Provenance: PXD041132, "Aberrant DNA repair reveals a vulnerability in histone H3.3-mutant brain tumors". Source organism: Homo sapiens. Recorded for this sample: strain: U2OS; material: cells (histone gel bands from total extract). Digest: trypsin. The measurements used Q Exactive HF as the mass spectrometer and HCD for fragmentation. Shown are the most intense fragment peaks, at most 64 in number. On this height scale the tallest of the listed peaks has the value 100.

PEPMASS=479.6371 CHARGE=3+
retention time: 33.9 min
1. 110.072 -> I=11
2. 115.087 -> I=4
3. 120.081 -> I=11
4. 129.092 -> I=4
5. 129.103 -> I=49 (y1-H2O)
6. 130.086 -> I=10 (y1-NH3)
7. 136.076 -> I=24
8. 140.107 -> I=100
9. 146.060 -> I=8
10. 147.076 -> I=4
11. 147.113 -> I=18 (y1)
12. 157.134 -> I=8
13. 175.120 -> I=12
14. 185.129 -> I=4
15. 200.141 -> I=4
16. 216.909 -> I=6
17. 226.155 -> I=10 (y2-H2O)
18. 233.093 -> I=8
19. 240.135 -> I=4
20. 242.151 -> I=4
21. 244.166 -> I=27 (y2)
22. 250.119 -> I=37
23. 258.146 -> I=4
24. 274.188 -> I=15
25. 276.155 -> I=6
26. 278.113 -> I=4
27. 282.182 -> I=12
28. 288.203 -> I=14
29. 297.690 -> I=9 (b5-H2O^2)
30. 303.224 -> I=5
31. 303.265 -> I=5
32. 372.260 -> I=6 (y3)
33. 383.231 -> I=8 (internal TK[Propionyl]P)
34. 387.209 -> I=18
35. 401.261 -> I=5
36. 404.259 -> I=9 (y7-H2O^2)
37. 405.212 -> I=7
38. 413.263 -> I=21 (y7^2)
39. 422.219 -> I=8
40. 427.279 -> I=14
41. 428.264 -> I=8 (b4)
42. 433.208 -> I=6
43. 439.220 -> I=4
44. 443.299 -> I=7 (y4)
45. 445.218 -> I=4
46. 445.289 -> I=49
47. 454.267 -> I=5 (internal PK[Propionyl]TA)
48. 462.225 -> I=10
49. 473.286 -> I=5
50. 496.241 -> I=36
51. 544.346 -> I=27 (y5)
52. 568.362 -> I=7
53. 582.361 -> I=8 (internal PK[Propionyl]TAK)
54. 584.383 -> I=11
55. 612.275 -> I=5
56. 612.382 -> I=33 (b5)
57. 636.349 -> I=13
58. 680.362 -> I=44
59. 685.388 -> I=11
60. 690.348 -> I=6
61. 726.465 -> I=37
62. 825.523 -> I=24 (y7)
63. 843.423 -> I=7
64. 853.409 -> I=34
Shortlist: {"ARVTK[Propionyl]PK[Propionyl]TAKPK": "90%"}
Modified residues: propionylation on K5 and propionylation on K7
Chemical formula: C65H117N19O17
Monoisotopic mass: 1435.8875 Da
Precursor error: +1.4 ppm
Intensity explained: 30%
Organism: Homo sapiens
Neutral mass: 1435.889 Da
Order taken from the database: A1-T4, P6-K7